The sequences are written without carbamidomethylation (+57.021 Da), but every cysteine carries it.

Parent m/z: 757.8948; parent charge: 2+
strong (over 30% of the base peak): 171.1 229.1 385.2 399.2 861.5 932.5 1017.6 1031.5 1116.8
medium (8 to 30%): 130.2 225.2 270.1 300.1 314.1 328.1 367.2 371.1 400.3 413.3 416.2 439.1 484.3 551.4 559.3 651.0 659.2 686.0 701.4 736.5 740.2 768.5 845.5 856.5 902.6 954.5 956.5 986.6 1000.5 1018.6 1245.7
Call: ELAAVVASQDGDIAR
Confidence in the match: 0.90
Calculated mass: 1513.7736 Da
Precursor error: +0.9 ppm
Matched intensity: 29%
Protein: EAL domain-containing protein (KEC54_01995, A0AAX3WGE2)
Protein's organism: Methylorubrum extorquens
Residues the ladder does not order: E1-A3, S8-R15
Annotation:
m/z 861.5: y8
m/z 932.5: y9
m/z 1031.5: y10
m/z 314.1: b3
m/z 385.2: b4
m/z 484.3: b5
m/z 229.1: y2-NH3
m/z 225.2: b2-H2O
m/z 367.2: b4-H2O

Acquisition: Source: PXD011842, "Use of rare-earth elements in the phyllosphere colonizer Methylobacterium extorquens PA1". Organism(s): Methylorubrum extorquens PA1. Conditions of this sample: strain: PA1; material: bacterial cells. Digestion protease: trypsin. Instrument and fragmentation method: Orbitrap Fusion, HCD. Fragments were measured at unit resolution, so match them within 0.5 m/z.